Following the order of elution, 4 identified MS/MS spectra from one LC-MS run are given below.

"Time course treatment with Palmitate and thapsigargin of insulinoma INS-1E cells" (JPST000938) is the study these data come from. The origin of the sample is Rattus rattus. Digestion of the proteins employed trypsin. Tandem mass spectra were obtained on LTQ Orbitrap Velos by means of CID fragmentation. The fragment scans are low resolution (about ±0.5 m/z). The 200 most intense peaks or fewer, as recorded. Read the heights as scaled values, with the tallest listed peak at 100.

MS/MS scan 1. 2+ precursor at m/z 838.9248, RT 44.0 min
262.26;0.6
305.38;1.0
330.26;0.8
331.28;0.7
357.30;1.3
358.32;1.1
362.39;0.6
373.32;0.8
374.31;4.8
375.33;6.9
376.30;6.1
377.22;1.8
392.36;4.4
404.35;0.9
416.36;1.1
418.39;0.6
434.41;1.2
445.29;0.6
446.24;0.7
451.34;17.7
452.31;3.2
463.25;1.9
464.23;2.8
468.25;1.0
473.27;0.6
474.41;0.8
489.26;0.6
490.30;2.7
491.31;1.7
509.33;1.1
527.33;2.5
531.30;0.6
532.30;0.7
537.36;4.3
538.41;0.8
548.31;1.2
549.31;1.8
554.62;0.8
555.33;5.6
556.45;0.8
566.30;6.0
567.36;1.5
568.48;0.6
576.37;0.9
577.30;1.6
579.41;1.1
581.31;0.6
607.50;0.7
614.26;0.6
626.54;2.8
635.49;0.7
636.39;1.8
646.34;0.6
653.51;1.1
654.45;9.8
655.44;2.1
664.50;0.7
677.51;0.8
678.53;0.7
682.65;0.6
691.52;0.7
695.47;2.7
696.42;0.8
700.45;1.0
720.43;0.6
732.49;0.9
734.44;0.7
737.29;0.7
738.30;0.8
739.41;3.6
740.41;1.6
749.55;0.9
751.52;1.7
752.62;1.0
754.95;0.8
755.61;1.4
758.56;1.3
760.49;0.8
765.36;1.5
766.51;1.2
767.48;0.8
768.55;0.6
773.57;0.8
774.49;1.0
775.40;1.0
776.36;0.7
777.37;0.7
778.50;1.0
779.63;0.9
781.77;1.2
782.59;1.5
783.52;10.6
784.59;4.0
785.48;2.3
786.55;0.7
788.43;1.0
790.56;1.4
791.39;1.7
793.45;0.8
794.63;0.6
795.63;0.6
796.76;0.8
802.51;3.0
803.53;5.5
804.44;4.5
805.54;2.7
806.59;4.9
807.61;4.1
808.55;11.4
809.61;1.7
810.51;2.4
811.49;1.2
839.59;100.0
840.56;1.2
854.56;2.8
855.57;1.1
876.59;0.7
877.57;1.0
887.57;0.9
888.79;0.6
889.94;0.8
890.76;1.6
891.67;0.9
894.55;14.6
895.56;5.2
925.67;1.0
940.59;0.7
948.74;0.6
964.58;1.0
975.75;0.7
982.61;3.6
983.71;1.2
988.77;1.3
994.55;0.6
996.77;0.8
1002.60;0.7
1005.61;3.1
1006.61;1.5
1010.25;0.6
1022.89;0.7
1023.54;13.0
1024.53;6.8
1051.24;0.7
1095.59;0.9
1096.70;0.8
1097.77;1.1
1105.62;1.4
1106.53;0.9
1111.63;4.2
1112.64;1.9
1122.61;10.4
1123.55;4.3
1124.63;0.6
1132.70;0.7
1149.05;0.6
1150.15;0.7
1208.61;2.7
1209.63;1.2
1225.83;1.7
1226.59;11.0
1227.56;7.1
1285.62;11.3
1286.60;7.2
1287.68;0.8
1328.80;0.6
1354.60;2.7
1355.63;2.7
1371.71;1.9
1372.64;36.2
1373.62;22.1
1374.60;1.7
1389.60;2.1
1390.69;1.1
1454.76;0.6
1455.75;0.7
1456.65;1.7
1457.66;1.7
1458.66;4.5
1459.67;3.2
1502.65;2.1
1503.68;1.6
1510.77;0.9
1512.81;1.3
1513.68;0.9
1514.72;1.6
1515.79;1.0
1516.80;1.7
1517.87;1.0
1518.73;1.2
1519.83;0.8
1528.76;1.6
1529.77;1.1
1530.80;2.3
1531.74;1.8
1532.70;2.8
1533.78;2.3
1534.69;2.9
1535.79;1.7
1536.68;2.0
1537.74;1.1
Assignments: b1 = 392.36, y3 = 451.34, y3 M+1 = 452.31, a2 = 527.33, b2-H2O = 537.36, b2-H2O M+1 = 538.41, y4-H2O = 548.31, y4-NH3 = 549.31, b2 = 555.33, b2 M+1 = 556.45, y4 = 566.30, y4 M+1 = 567.36, a3 = 626.54, b3-H2O = 636.39, b3 = 654.45, b3 M+1 = 655.44, y5 = 695.47, y5 M+1 = 696.42, b4 = 783.52, b4 M+1 = 784.59, b5 = 854.56, b5 M+1 = 855.57, y7 = 894.55, y7 M+1 = 895.56, b6-H2O = 964.58, b6 = 982.61, b6 M+1 = 983.71, y8-H2O = 1005.61, y8-H2O M+1 = 1006.61, y8 = 1023.54, y8 M+1 = 1024.53, y9-NH3 = 1105.62, y9-NH3 M+1 = 1106.53, b7 = 1111.63, b7 M+1 = 1112.64, y9 = 1122.61, y9 M+1 = 1123.55, b8-H2O = 1208.61, b8 = 1226.59, b8 M+1 = 1227.56, y10 = 1285.62, y10 M+1 = 1286.60, b9-H2O = 1371.71, b9-NH3 = 1372.64, b9-NH3 M+1 = 1373.62
Best match: [+304.2054]-SYVEAQEDYLR - near certain
Modified residues: an iTRAQ 8-plex tag on the N-terminus
Share of listed intensity explained: 45%
Backbone bonds with an ion: 8 of 10
From protein: Nuclear receptor co-repressor 2 (Ncor2, A0A0G2JU91)
Neutral mass: 1675.835 Da

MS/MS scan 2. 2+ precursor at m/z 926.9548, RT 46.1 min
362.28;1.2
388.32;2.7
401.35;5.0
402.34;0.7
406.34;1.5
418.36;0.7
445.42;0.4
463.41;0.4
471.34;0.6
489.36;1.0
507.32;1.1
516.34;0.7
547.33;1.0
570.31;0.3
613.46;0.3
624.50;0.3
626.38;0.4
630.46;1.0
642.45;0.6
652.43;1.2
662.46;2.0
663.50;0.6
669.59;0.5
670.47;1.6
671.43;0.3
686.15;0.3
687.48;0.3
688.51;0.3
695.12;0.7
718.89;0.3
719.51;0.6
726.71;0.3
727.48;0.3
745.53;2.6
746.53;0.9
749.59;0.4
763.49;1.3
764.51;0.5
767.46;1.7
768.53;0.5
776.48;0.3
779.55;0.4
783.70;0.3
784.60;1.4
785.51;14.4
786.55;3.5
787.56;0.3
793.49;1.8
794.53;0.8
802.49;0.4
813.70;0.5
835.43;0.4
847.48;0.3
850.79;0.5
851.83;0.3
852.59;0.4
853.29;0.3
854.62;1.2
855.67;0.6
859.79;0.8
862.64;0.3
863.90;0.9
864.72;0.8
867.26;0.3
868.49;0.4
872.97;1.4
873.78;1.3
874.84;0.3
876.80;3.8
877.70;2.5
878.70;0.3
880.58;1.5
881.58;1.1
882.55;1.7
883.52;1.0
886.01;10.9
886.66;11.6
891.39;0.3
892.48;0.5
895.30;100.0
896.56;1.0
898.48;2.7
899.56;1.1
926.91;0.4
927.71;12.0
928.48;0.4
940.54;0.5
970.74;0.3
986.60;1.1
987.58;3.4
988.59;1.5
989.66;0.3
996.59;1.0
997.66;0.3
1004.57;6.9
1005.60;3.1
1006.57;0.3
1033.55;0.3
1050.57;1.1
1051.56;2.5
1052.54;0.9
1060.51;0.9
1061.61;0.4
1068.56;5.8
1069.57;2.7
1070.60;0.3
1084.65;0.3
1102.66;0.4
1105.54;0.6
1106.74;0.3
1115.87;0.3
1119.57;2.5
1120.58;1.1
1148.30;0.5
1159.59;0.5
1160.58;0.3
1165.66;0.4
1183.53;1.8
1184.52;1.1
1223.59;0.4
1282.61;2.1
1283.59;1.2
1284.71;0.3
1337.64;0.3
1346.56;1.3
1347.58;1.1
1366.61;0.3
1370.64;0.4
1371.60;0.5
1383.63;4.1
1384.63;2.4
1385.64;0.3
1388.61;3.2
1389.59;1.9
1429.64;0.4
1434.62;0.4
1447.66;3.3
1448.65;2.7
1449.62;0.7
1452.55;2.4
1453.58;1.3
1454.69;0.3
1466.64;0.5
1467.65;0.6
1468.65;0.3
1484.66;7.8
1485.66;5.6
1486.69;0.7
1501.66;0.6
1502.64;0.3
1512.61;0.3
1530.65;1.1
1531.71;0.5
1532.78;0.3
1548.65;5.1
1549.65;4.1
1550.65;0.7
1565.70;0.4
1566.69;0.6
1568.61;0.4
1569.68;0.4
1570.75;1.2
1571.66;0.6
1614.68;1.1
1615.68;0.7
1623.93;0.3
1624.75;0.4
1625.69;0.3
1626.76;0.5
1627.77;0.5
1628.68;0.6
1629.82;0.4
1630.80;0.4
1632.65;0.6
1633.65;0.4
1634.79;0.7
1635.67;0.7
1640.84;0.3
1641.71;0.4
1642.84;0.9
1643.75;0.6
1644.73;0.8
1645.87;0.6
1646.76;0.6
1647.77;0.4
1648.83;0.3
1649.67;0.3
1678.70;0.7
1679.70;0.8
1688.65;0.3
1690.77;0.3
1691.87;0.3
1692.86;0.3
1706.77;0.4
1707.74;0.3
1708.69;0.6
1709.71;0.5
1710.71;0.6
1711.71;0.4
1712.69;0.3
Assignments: y6-H2O++ = 388.32, y3 = 401.35, y3 M+1 = 402.34, b4 = 785.51, b4 M+1 = 786.55, b5-H2O = 895.30, y8-NH3 = 1051.56, y8-NH3 M+1 = 1052.54, y8 = 1068.56, y8 M+1 = 1069.57, y11 = 1447.66, y11 M+1 = 1448.65, b9 = 1452.55, b9 M+1 = 1453.58, b10-NH3 = 1548.65, b10-NH3 M+1 = 1549.65
Best match: [+304.2054]-TTYDQM[+15.9949]YNDLLR - near certain
Modified residues: an iTRAQ 8-plex tag on the N-terminus and oxidation on M6
Share of listed intensity explained: 45%
Backbone bonds with an ion: 3 of 11
From protein: RNA polymerase II subunit A C-terminal domain phosphatase SSU72 (Ssu72, Q4KLK9)
Neutral mass: 1851.895 Da

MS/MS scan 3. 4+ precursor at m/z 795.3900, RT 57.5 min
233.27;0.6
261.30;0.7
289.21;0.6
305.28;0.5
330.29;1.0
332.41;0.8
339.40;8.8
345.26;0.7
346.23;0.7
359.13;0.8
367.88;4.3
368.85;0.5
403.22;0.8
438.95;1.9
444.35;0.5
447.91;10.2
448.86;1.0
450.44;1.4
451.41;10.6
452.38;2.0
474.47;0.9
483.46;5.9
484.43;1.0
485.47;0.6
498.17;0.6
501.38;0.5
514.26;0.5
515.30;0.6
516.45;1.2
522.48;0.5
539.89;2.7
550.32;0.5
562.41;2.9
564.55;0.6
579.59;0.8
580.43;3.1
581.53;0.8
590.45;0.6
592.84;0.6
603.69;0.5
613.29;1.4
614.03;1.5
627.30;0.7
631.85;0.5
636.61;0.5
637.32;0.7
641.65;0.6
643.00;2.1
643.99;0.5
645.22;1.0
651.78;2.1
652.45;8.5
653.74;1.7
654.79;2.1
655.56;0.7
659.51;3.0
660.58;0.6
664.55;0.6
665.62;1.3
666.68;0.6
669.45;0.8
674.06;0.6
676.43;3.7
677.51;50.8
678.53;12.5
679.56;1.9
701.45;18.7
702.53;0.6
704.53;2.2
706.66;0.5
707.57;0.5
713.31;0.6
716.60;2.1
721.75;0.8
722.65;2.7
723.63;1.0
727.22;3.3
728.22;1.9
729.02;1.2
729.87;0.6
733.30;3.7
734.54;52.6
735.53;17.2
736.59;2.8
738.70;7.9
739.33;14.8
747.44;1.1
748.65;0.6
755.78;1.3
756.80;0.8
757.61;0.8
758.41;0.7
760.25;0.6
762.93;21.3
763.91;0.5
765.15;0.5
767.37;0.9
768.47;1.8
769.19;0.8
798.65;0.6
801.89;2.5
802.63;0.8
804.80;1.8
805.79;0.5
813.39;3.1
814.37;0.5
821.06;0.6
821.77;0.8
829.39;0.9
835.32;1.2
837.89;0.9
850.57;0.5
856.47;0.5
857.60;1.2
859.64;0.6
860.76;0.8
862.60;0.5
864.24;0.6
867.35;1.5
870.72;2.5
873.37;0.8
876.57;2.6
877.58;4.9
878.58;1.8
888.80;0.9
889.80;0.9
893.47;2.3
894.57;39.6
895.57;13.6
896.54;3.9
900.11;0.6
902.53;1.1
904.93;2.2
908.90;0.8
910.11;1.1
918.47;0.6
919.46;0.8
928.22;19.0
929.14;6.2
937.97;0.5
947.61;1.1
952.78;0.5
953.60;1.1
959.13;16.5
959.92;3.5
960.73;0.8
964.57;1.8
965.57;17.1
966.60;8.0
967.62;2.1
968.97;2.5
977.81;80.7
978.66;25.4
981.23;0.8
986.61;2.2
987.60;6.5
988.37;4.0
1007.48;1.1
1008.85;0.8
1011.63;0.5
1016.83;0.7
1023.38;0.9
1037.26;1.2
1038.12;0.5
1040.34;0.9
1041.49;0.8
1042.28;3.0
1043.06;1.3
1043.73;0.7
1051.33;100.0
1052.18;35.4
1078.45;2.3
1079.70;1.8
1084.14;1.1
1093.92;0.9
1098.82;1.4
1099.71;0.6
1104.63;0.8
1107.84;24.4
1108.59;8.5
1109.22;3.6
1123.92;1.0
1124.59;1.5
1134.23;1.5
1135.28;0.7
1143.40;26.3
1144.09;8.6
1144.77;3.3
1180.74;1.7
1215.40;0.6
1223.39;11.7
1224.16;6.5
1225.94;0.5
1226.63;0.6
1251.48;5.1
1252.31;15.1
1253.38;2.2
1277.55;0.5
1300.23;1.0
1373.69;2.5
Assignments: y3++ = 339.40, y4++ = 367.88, y5++ = 447.91, y1 = 451.41, y1 M+1 = 452.38, y6++ = 483.46, y7++ = 539.89, y2-H2O = 562.41, y2 = 580.43, y2 M+1 = 581.53, y3-H2O = 659.51, y3-H2O M+1 = 660.58, y3 = 677.51, y3 M+1 = 678.53, y4-H2O = 716.60, y4 = 734.54, y4 M+1 = 735.53, b12++ = 870.72, y5-H2O = 876.57, y5 = 894.57, y5 M+1 = 895.57, b13++ = 928.22, y6 = 965.57, y6 M+1 = 966.60, b14++ = 977.81, b15++ = 1051.33, b16++ = 1107.84, b17++ = 1143.40, b18++ = 1223.39, y21++ = 1373.69
Best match: [+304.2054]-QVTC[+57.0215]LHDFFGDDDVFIAC[+57.0215]GPEK[+304.2054] - near certain
Modified residues: an iTRAQ 8-plex tag on the N-terminus, carbamidomethylation on C4, carbamidomethylation on C18 and an iTRAQ 8-plex tag on K22
Share of listed intensity explained: 58%
Backbone bonds with an ion: 11 of 21
From protein: Neuronal migration protein doublecortin (Dcx, Q9ESI7)
Neutral mass: 3177.531 Da

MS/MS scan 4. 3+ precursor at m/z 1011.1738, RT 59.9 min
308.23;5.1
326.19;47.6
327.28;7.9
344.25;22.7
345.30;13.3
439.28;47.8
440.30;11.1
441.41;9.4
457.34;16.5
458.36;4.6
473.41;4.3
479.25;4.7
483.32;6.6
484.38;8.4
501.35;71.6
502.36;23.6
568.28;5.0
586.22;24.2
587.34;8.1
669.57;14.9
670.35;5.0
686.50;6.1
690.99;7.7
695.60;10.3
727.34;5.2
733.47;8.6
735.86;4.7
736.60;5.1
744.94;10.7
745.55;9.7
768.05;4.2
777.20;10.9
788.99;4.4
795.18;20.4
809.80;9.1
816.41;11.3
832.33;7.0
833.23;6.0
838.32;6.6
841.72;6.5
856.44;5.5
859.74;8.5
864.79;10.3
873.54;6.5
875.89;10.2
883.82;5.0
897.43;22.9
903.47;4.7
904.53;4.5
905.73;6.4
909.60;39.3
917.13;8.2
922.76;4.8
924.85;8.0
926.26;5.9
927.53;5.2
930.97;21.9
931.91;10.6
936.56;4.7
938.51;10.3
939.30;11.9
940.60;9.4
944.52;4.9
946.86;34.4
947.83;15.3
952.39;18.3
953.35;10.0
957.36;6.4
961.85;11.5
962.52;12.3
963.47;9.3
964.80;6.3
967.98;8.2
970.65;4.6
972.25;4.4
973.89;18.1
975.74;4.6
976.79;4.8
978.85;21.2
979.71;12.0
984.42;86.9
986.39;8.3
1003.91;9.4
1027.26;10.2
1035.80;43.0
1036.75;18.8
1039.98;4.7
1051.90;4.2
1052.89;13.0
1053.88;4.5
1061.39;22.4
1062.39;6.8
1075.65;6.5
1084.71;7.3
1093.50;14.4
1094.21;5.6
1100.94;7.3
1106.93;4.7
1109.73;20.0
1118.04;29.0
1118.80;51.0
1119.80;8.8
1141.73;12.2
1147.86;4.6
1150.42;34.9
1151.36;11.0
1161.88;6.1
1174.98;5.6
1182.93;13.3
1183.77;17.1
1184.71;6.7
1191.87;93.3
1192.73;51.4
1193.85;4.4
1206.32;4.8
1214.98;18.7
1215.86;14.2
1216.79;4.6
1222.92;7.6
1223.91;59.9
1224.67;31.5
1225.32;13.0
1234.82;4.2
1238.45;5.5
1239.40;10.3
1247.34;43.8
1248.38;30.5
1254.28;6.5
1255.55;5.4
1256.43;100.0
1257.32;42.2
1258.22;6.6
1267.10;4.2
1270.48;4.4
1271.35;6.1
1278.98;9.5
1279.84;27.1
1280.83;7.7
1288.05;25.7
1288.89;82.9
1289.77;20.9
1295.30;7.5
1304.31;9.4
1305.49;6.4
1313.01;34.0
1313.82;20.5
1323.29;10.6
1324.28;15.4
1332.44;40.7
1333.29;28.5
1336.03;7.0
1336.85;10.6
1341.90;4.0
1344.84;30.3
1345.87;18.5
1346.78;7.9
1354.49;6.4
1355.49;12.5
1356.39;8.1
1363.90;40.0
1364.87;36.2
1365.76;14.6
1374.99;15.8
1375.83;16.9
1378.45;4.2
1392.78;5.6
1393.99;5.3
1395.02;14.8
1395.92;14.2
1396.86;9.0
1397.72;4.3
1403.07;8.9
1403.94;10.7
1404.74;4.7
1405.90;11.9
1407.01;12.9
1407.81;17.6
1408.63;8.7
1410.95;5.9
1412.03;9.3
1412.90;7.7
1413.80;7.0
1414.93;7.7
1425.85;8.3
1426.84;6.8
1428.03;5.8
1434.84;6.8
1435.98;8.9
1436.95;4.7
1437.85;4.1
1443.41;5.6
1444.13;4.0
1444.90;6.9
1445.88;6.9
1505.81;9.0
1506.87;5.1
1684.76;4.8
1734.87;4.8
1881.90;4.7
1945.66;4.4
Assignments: b3-H2O = 326.19, b3 = 344.25, y7++ or b4-H2O = 439.28, b4 = 457.34, b4 M+1 = 458.36, y4-NH3 = 484.38, y4 = 501.35, y4 M+1 = 502.36, b5-H2O = 568.28, b5 = 586.22, b5 M+1 = 587.34, b6 = 733.47, y11++ = 777.20, y18+++ = 816.41, y13++ = 905.73, b8 = 962.52, b8 M+1 = 963.47, y15++ = 1035.80, b9 = 1075.65, y16++ = 1093.50, y17++ = 1150.42, y18++ = 1223.91, y19++ = 1288.05, y20++ = 1344.84, b21-H2O++ = 1363.90
Best match: [+42.0106]-AETLEFNDIFQEVK[+304.2054]GSM[+15.9949]NDGRLR - near certain
Modified residues: acetylation on the N-terminus, an iTRAQ 8-plex tag on K14 and oxidation on M17
Share of listed intensity explained: 21%
Backbone bonds with an ion: 10 of 22
From protein: FACT complex subunit SSRP1 (Ssrp1, Q04931)
Neutral mass: 3030.500 Da